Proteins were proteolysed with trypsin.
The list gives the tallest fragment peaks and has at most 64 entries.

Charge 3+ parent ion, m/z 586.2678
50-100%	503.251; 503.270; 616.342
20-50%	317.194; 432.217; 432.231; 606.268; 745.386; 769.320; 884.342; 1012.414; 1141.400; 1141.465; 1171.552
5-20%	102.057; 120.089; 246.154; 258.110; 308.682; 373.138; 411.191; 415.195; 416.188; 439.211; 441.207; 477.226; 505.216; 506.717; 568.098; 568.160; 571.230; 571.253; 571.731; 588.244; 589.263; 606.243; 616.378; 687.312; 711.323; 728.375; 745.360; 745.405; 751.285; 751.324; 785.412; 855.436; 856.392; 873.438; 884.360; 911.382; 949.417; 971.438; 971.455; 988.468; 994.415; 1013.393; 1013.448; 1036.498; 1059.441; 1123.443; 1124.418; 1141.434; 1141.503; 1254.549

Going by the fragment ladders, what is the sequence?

Given a precursor m/z of 586.2678 and a charge of 3+, the neutral mass equals 1755.782 Da.

y ladder, read from the C-terminal end, beginning with water plus a proton (19.018):
y2 246.154: +227.136 = tentatively A + R, or L/I + N, or Q + V, order unknown
y3 317.194: +71.040 = A
y4 432.217: +115.023 = D
y5 503.251: +71.034 = A
y6 616.342: +113.091 = L/I
y7 745.386: +129.044 = E
y8 873.438: +128.052 = Q
y9 988.468: +115.030 = D
Delta (MH+ - last y): 768.32 = a gap, left open

b ladder from the N-terminus, baseline proton = 1.007:
b? 505.216: +504.209 = a gap, left open
b? 606.268: +101.052 = T
b? 769.320: +163.052 = Y
b? 884.360: +115.040 = D
b? 1012.414: +128.054 = Q
b? 1141.465: +129.051 = E
b? 1254.549: +113.084 = L/I

That gives <gap 504.209>TYDQELADA<gap 227.136>; these steps do not settle the rest. I and L are not distinguished.

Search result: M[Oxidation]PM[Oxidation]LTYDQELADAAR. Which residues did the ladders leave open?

504.209: M[Oxidation]PM[Oxidation]L, 504.208 by calculation
227.136: AR, 227.138 by calculation
Its calculated mass is 1755.781 Da, and the precursor gives 1755.782.

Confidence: confident, 98%
Fragment assignments:
y2 246.154
internal QE 258.110
y3 317.194
internal DQE 373.138
y4-NH3 415.195
y4 432.217
y5 503.251
b4 505.216
b5-H2O 588.244
b5 606.268
y6 616.342
y7 745.386
b6-H2O 751.324
b6 769.320
y8-H2O 855.436
y8 873.438
b7 884.360
y9-NH3 971.438
y9 988.468
b8-H2O 994.415
b8 1012.414
b9-H2O 1123.443
b9-NH3 1124.418
b9 1141.465
b10 1254.549